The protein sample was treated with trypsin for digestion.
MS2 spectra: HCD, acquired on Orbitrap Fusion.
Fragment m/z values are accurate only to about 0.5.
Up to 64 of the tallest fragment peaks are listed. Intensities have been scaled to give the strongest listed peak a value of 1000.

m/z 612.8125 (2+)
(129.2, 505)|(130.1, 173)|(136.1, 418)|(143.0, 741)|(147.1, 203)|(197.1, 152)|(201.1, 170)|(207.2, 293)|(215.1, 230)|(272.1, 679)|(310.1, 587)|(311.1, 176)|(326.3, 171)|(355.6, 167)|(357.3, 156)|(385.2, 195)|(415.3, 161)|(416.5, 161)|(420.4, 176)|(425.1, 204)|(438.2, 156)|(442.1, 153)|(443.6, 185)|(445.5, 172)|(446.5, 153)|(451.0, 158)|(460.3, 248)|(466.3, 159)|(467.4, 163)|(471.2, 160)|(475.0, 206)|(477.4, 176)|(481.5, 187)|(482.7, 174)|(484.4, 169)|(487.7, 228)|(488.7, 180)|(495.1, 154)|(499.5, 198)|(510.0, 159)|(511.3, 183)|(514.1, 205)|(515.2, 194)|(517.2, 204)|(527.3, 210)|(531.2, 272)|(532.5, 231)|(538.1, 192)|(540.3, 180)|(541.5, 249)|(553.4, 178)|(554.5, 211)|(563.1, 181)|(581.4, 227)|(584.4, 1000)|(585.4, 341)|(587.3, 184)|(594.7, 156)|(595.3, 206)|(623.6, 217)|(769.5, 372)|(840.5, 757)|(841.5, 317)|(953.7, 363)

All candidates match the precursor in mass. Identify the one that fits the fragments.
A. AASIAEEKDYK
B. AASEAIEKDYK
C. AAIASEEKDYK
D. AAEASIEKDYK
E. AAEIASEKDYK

Answer: E
Matched b and y ion counts: 7 for A, 6 for B, 6 for C, 10 for D and 13 for E.

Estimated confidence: almost certain, 99%
Fragment assignments:
y1: 147.1
y2: 310.1
y3: 425.1
y4: 553.4
y6: 769.5
y7: 840.5
y8: 953.7
y8^2: 477.4
b2: 143.0
b3: 272.1
y1-18: 129.2
b5-18: 438.2
a4: 357.3
immonium Y: 136.1
y7+i: 841.5